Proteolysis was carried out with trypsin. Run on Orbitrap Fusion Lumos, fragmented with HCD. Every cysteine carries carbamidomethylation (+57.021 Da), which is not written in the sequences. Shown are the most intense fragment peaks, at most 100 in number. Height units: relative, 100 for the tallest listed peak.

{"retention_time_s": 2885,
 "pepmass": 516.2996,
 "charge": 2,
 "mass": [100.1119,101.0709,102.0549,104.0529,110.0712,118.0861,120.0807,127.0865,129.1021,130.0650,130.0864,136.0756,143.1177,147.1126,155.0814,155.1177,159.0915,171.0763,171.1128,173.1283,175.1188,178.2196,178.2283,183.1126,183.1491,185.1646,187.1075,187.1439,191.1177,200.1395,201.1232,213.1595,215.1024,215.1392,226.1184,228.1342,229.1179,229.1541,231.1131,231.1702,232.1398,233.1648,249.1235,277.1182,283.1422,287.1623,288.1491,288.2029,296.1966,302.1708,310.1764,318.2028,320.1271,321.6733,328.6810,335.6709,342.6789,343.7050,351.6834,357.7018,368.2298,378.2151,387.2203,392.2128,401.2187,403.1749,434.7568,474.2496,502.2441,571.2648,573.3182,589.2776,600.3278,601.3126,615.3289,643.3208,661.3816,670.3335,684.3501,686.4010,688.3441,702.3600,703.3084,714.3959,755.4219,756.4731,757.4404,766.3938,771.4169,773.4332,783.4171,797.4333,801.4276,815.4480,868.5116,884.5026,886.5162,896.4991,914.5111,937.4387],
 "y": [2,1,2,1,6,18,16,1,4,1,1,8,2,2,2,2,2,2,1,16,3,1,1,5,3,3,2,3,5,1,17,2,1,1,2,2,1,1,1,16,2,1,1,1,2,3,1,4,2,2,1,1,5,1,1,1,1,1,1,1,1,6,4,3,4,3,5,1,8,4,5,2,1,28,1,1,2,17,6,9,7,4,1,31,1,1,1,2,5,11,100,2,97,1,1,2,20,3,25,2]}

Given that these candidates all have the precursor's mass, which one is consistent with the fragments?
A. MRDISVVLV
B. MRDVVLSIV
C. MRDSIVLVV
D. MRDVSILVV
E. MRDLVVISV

It's B: MRDVVLSIV.

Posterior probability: 99%
Labelled peaks:
immonium M	104.0529
y(1)	118.0861
int LS-CO	173.1283
int LS-H2O	183.1126
int DV-CO	187.1075
int LS	201.1232
y(2)-H2O	213.1595
int DV	215.1024
y(2)	231.1702
b(2)	288.1491
y(3)	318.2028
b(6)++	357.7018
b(7)-H2O++	392.2128
b(7)++	401.2187
b(3)	403.1749
a(4)	474.2496
b(4)	502.2441
a(5)	573.3182
b(5)	601.3126
a(6)	686.4010
b(6)	714.3959
a(7)	773.4332
b(7)-H2O	783.4171
b(7)	801.4276
a(8)	886.5162
b(8)-H2O	896.4991
b(8)	914.5111